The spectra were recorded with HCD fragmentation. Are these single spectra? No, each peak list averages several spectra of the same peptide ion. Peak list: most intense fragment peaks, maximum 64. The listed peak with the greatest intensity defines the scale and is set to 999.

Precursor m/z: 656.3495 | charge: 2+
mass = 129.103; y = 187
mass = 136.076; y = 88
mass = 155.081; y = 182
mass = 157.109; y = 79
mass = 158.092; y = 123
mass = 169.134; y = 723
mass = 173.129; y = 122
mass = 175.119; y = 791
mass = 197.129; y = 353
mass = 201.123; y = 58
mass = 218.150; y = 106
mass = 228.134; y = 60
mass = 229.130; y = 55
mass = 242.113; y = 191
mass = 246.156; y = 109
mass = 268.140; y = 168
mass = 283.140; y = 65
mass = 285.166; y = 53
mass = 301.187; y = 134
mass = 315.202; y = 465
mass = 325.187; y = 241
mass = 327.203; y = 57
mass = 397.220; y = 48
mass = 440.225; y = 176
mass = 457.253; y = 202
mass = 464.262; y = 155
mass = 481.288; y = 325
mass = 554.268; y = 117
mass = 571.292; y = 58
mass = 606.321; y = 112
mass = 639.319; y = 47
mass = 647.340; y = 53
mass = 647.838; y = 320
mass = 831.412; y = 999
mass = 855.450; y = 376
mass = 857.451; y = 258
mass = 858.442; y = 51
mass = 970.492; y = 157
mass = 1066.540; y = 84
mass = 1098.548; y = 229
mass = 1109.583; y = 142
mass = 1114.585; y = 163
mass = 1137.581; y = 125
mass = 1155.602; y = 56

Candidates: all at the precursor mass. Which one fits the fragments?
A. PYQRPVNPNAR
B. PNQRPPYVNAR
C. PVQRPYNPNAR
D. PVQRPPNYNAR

PVQRPYNPNAR (C). Counting the matched b and y ions gives 7 for A, 4 for B, 11 for C and 8 for D.

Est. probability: 0.99
Annotation: 175.119: y1 | 246.156: y2 | 457.253: y4 | 571.292: y5 | 831.412: y7 | 197.129: b2 | 325.187: b3 | 481.288: b4 | 855.450: b7 | 1066.540: b9 | 1137.581: b10 | 157.109: y1-H2O | 158.092: y1-NH3 | 229.130: y2-NH3 | 440.225: y4-NH3 | 554.268: y5-NH3 | 970.492: y8-NH3 | 1098.548: y9-NH3 | 464.262: b4-NH3 | 169.134: a2 | 1109.583: a10 | 647.340: parent-H2O++ | 647.838: parent-NH3++ | 228.134: internal VQ | 283.140: internal PNA | 285.166: internal QR | 136.076: Y immonium